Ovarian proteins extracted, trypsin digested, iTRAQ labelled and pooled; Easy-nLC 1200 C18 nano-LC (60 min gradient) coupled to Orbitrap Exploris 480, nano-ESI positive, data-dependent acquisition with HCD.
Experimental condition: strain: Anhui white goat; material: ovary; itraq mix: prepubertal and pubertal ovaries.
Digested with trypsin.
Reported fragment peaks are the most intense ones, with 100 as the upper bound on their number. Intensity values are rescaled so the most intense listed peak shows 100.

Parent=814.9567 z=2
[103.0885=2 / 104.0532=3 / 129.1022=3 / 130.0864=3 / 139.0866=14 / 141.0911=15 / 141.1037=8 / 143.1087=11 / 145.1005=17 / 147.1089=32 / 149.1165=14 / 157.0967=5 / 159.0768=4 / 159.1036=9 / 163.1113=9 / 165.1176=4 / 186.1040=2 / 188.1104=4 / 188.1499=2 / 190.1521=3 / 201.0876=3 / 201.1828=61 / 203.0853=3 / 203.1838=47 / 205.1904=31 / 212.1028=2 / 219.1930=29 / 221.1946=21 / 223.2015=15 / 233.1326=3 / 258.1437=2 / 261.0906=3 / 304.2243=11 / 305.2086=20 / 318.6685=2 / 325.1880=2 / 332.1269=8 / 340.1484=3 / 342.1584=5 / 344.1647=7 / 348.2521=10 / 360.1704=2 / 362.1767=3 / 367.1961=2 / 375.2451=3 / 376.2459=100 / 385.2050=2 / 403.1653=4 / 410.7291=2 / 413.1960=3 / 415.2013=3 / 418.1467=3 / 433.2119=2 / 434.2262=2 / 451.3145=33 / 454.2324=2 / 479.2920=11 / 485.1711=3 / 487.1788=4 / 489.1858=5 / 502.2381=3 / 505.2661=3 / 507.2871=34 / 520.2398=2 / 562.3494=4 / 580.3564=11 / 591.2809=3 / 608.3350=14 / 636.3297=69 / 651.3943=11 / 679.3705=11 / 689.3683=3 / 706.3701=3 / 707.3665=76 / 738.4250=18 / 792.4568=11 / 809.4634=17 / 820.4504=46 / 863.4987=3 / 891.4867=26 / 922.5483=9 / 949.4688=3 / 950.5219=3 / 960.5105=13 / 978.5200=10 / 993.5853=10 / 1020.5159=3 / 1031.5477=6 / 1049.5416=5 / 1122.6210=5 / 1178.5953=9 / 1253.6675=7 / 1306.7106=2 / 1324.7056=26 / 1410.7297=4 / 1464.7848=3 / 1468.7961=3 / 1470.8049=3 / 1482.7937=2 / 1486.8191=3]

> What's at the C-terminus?
Lysine, K.

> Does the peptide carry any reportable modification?
Yes, modified as follows: an iTRAQ 8-plex tag on the N-terminus and an iTRAQ 8-plex tag on K10.

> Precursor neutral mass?
1627.899 Da = 2 × (m/z − 1.00728).

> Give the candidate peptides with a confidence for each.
{"(+304.21)-AMEALASAEK(+304.21)": "99%"}

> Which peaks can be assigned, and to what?
451.3145 [y1]; 580.3564 [y2]; 651.3943 [y3]; 738.4250 [y4]; 809.4634 [y5]; 922.5483 [y6]; 993.5853 [y7]; 1122.6210 [y8]; 1253.6675 [y9]; 376.2459 [b1]; 507.2871 [b2]; 636.3297 [b3]; 707.3665 [b4]; 820.4504 [b5]; 891.4867 [b6]; 978.5200 [b7]; 1178.5953 [b9]; 562.3494 [y2-H2O]; 960.5105 [b7-H2O]; 1031.5477 [b8-H2O]; 348.2521 [a1]; 479.2920 [a2]; 608.3350 [a3]; 679.3705 [a4]; 792.4568 [a5]; 950.5219 [a7]; 159.0768 [int AS]; 201.0876 [int EA]; 261.0906 [int ME]; 332.1269 [int MEA]; 385.2050 [int EALA]; 104.0532 [imm. M]; 305.2086 [whole tag]

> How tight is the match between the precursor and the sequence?
Theory gives m/z 814.9605; the error is then -4.7 ppm.

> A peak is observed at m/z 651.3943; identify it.
m/z 651.3943, ion y3, the last 3 residues (AEK), charge 1+.

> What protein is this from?
Ribosome-binding protein 1 (RRBP1, A0A452FQ35), residues 1175 to 1184.

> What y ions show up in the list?
y1, y2, y3, y4, y5, y6, y7, y8 and y9.